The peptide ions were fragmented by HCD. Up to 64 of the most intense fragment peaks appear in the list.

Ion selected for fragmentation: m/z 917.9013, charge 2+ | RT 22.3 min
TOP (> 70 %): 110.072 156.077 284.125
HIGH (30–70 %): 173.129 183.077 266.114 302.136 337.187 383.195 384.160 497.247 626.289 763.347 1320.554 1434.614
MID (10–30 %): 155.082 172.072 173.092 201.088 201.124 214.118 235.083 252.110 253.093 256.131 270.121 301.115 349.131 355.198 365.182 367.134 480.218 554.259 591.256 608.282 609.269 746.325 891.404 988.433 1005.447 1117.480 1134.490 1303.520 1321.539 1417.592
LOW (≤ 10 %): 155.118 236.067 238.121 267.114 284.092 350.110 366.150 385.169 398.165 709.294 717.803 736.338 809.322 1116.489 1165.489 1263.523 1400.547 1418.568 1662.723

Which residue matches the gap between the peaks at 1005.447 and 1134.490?
Measured gap 129.043 versus residue mass 129.043: a match to glutamate (E).

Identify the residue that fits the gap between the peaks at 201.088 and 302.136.
Spacing 101.048 -> threonine (T), residue mass 101.048.

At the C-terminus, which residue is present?
H (histidine).

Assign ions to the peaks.
156.077 -> y1 +H; 270.121 -> y2 +N; 384.160 -> y3 +N; 497.247 -> y4 +I; 626.289 -> y5 +E; 763.347 -> y6 +H; 891.404 -> y8 +GA; 1005.447 -> y9 +N; 1134.490 -> y10 +E; 1263.523 -> y11 +E; 1320.554 -> y12 +G; 1434.614 -> y13 +N; 717.803 -> y13²⁺; 201.088 -> b2 +EA; 302.136 -> b3 +T; 252.110 -> y2-H2O; 253.093 -> y2-NH3; 366.150 -> y3-H2O; 367.134 -> y3-NH3; 480.218 -> y4-NH3; 608.282 -> y5-H2O; 609.269 -> y5-NH3; 746.325 -> y6-NH3; 988.433 -> y9-NH3; 1116.489 -> y10-H2O; 1117.480 -> y10-NH3; 1303.520 -> y12-NH3; 1417.592 -> y13-NH3; 709.294 -> y13-NH3²⁺; 183.077 -> b2-H2O; 284.125 -> b3-H2O; 383.195 -> b4-H2O; 554.259 -> b6-H2O; 1321.539 -> b13-NH3; 1662.723 -> b16-NH3; 173.092 -> a2; 172.072 -> NG internal; 173.129 -> TV-CO internal; 201.124 -> TV internal; 214.118 -> VN internal; 301.115 -> NGE internal; 110.072 -> Imm-H

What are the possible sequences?
EATVNGEENGAHEINNH
Confidence in the match: 99%

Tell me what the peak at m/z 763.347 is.
What appears at m/z 763.347 is y6, namely the last 6 residues (HEINNH), charge 1+.